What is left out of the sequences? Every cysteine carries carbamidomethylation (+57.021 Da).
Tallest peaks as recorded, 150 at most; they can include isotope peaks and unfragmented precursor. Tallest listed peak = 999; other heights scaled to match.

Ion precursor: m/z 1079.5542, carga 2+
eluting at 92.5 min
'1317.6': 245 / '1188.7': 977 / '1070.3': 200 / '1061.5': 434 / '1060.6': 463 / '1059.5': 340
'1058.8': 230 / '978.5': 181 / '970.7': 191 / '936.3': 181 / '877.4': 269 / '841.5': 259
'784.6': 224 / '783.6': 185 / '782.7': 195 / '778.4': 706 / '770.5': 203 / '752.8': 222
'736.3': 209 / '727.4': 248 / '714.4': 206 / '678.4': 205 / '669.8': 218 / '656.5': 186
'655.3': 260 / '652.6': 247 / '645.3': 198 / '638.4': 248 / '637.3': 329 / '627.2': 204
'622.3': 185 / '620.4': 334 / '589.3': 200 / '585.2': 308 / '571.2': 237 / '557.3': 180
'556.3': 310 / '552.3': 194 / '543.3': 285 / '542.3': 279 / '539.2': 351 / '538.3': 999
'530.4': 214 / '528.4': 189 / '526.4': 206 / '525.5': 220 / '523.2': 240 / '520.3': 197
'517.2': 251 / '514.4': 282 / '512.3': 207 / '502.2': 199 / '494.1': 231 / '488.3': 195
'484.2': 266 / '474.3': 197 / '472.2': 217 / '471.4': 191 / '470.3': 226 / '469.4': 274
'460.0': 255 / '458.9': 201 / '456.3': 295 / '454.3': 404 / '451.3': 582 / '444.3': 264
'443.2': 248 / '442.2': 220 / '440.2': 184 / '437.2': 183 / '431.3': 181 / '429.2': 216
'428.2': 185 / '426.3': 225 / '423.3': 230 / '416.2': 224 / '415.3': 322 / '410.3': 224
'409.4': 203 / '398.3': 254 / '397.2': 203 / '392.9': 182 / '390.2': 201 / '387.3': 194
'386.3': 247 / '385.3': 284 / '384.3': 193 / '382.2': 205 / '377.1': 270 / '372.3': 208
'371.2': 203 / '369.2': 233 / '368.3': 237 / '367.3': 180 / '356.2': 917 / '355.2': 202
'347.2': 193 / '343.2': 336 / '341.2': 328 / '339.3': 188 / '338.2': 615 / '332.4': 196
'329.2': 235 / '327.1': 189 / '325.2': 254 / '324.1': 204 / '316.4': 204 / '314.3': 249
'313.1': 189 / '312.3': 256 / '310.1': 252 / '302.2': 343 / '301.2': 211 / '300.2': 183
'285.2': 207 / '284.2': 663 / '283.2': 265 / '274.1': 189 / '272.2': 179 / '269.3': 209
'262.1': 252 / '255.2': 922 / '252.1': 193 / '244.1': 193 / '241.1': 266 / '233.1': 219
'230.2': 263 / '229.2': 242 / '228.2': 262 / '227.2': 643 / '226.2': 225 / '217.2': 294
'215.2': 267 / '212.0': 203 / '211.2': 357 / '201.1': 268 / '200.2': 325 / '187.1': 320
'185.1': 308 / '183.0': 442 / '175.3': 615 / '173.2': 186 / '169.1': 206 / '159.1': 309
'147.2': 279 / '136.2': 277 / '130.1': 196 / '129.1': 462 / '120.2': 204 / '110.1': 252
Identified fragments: y1 +R = 175.3 | y3 +FD = 437.2 | y5 +AN = 622.3 | y7 +GV = 778.4 | y8 +V = 877.4 | y9 +T = 978.5 | y11 +PI = 1188.7 | y12 +E = 1317.6 | b2 +[Delta:H(2)C(2)]-EV = 255.2 | b3 +T = 356.2 | b4 +L = 469.4 | b5 +S = 556.3 | b6 +V = 655.3 | b7 +D = 770.5 | b8 +A = 841.5 | b9 +E = 970.7 | b3-H2O = 338.2 | b4-H2O = 451.3 | b5-H2O = 538.3 | b6-H2O = 637.3 | a2 = 227.2 | a5 = 528.4 | imm F = 120.2 | b5-H2O 13C = 539.2
Interpretation: [Delta:H(2)C(2)]-EVTLSVDAEPITVGVANFDR
P(correct): 90%
Mods: an acetaldehyde adduct on the N-terminus; Calculated mass: 2157.0954 Da; Share of listed intensity explained: 26%; Bonds covered: 14 of 19; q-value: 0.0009

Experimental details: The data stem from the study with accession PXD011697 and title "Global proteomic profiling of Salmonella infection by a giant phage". The sample material stems from Salmonella phage SPN3US. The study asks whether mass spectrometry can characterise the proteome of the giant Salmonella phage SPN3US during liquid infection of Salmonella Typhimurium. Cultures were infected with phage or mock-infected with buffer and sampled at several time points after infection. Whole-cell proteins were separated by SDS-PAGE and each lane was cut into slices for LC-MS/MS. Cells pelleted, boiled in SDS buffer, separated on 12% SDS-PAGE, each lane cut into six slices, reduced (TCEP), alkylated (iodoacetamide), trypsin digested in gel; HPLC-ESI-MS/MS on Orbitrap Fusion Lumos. Conditions of this sample: material: cells; medium: M9CA medium with glucose. Digestion: trypsin. Tandem mass spectra were obtained on Orbitrap Fusion Lumos. Expect fragment mass errors of up to 0.5 m/z.